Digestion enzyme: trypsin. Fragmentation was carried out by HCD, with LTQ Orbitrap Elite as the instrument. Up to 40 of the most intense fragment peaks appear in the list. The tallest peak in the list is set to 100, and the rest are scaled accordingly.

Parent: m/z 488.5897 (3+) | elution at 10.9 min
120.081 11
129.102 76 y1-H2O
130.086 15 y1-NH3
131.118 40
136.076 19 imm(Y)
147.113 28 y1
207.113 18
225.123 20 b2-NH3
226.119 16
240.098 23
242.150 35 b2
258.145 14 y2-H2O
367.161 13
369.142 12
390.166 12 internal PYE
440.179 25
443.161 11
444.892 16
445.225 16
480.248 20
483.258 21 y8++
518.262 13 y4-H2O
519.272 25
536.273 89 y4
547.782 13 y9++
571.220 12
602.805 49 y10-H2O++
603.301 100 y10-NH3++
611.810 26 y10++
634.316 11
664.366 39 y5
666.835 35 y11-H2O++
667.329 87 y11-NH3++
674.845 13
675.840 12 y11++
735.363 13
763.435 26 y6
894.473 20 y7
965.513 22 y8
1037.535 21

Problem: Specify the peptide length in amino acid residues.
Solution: Number of residues: 12.

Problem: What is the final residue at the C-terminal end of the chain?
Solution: Residue: lysine (K).

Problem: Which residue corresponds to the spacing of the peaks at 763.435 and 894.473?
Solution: Observed difference: 131.038. Matching residue: methionine (M). Residue mass: 131.040.

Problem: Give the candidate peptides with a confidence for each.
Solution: {"LQQEAMVKPYEK": "99%"}

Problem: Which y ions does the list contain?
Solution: y1, y4, y5, y6, y7, y8, y9, y10 and y11.